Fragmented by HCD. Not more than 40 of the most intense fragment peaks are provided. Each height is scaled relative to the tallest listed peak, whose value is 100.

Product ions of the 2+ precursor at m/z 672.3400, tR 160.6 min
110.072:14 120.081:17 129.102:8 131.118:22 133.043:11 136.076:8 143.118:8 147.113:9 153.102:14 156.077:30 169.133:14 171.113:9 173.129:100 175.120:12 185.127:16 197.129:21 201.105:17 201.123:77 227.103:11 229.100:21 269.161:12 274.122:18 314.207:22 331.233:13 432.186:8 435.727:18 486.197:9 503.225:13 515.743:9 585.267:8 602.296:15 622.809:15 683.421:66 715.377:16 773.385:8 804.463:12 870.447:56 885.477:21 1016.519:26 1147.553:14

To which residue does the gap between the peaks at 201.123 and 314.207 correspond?
Gap: 113.084 | Match: leucine or isoleucine (L/I) | Residue mass: 113.084

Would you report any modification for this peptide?
Yes. Modification entry: carbamidomethylation on C4.

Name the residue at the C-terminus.
H, histidine.

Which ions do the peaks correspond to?
110.072 [imm H], 133.043 [imm C(cam)], 136.076 [imm Y], 143.118 [int. AV-CO], 156.077 [y1], 171.113 [int. AV], 173.129 [a2], 201.123 [b2], 269.161 [y2], 274.122 [int. IC(+57.02)], 314.207 [b3], 432.186 [int. PGYN], 435.727 [y8++], 503.225 [int. PGYNA], 515.743 [y9++], 602.296 [int. PGYNAV], 870.447 [y8]

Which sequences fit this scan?
SIIC(+57.02)PGYNAVLH (0.99)

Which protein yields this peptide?
Eukaryotic peptide chain release factor GTP-binding subunit ERF3B (GSPT2, Q8IYD1), residues 533 to 544 (shared; other genes: 1).

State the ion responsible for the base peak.
mz=173.129; ion=a2; description=the first 2 residues (SI), charge 1+, minus CO

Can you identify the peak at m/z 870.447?
Peak m/z 870.447 -> y8: the last 8 residues (PGYNAVLH), charge 1+.